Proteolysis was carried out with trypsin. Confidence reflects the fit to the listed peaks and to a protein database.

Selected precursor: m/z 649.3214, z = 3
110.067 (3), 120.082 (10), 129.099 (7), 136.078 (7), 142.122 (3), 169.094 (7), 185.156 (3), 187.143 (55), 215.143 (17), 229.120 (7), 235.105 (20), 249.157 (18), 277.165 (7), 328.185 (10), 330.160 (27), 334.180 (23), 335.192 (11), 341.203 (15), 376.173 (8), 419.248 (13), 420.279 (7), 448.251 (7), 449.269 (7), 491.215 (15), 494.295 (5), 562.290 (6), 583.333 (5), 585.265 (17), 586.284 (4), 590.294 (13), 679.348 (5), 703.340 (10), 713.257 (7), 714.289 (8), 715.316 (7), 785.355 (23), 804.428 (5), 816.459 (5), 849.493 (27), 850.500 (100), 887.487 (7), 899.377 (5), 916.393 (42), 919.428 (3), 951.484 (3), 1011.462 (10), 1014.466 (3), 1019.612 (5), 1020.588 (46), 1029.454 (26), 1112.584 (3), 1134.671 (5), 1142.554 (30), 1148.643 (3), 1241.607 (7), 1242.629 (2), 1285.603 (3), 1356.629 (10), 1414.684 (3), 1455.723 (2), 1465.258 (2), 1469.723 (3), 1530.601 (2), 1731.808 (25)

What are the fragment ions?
[(120.08, "Imm-F"), (129.10, "y1-18"), (187.14, "a2"), (215.14, "b2"), (229.12, "int. LD"), (328.19, "int. IDV"), (330.16, "b3"), (341.20, "y3"), (491.22, "int. DFID"), (585.27, "y5"), (714.29, "y6"), (785.36, "y7"), (804.43, "b7"), (899.38, "y8-17"), (916.39, "y8"), (1011.46, "y9-18"), (1029.45, "y9"), (1142.55, "y10"), (1241.61, "y11"), (1242.63, "y11 iso1"), (1356.63, "y12"), (1469.72, "y13"), (1731.81, "y15")]

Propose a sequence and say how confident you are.
TLDFIDVLLMAEDEHGK
Probability correct: 99%

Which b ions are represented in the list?
b2, b3 and b7.

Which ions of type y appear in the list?
y3, y5, y6, y7, y8, y9, y10, y11, y12, y13 and y15.

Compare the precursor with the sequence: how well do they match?
Compared with the calculated m/z (649.3240), the error amounts to -4.1 ppm.